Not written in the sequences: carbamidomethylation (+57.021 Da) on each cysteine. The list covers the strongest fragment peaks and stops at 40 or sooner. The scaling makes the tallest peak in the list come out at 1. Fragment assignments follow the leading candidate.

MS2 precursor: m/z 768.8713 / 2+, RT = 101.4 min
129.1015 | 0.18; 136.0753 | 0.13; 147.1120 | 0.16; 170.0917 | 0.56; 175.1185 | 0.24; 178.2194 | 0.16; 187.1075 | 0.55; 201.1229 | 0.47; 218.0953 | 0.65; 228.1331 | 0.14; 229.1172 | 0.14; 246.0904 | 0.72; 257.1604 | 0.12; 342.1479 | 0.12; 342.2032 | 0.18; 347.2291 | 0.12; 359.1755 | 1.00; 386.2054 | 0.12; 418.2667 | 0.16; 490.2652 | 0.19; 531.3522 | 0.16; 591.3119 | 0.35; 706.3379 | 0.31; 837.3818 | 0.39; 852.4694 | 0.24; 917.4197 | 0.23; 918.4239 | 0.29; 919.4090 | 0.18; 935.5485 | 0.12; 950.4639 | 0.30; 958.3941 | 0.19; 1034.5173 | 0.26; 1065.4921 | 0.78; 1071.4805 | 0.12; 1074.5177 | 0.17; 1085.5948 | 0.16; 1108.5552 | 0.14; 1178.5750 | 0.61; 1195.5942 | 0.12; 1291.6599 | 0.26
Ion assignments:
- y1-H2O, 129.1015
- y1, 147.1120
- a2, 218.0953
- b2, 246.0904
- y2-H2O, 257.1604
- b3-NH3, 342.1479
- LID internal, 342.2032
- b3, 359.1755
- y3-NH3, 386.2054
- y4, 490.2652
- y5, 591.3119
- y6, 706.3379
- y7, 837.3818
- y8, 950.4639
- y9, 1065.4921
- y10, 1178.5750
- y11, 1291.6599
Proposed sequence: NMLIDIMDTSQQK (confidence 99%)
Formula: C63H109N17O23S2
Precursor error: -2.8 ppm
Explained intensity: 56%
Cleavages seen: 9 of 12
From protein: SH3 and multiple ankyrin repeat domains protein 2 (SHANK2, Q9UPX8)
Taxon: Homo sapiens
Measured neutral mass: 1535.728 Da
Apparently also in the isolation window: DLNSDM[+15.9949]DSILASLK/2 at m/z 769.37, with b2 229.1172, y3 347.2291, y4 418.2667, y5 531.3522, y10 1108.5552, y11 1195.5942

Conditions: Organism: Homo sapiens. Experimental condition: material: retinal pigment epithelium, organelle-enriched fraction; clinical group: early AMD (Minnesota Grading System stage 2). Digestion enzyme: trypsin. Instrument | Orbitrap Fusion Lumos.